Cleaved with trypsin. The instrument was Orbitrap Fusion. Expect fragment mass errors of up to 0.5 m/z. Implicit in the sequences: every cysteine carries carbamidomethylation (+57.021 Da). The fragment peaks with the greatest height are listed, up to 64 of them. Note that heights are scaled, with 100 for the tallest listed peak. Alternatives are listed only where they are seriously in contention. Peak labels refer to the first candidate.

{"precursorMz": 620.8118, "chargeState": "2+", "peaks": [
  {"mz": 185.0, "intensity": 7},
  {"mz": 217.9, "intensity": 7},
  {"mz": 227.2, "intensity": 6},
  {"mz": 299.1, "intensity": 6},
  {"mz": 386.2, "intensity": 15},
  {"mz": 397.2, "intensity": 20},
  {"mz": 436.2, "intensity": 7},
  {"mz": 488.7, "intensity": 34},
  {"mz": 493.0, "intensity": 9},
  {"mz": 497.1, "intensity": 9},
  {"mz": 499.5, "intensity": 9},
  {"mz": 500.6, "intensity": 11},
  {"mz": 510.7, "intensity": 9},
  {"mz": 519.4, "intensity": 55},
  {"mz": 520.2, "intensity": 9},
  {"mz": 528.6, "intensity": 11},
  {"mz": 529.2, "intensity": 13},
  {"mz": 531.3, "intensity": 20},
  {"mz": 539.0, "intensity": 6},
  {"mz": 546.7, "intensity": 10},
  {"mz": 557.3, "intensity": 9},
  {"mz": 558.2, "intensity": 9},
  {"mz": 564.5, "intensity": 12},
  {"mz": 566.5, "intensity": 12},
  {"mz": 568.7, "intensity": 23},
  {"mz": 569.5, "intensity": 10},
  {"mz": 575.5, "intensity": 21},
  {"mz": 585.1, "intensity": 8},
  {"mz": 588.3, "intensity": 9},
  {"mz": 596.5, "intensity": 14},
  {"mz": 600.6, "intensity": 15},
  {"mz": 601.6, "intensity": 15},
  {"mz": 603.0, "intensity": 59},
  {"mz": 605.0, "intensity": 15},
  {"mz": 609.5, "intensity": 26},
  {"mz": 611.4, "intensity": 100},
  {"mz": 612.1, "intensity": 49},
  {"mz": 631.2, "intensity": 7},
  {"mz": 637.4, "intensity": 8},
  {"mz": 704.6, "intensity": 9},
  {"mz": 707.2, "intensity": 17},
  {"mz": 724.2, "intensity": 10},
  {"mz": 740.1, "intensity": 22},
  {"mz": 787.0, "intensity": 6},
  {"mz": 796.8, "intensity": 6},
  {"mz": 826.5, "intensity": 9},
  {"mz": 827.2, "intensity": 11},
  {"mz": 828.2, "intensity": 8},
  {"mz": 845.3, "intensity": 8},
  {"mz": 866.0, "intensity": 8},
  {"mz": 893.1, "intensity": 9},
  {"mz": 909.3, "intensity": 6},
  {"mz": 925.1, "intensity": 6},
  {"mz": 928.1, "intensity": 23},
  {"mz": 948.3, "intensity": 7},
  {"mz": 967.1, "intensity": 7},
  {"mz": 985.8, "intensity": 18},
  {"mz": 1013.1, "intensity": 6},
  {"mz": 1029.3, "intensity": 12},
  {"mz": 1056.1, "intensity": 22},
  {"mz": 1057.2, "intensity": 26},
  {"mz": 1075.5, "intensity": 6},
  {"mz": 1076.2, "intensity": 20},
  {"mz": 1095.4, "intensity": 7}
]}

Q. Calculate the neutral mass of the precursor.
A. From (m/z − 1.00728) × 2 we get 1239.609 Da.

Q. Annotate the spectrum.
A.
- y(3) +SYK, 397.2
- y(7), 740.1
- y(8) +S, 827.2
- y(9) +T, 928.1
- y(10)++ +G, 493.0
- y(11) +A, 1056.1
- y(11)++, 528.6
- b(2) +IA, 185.0
- y(10)-H2O, 967.1
- y(11)-H2O++, 519.4
- b(12)-H2O, 1076.2
- precursor-H2O++, 611.4

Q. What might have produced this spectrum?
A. IAAGTSTNGASYK (0.99)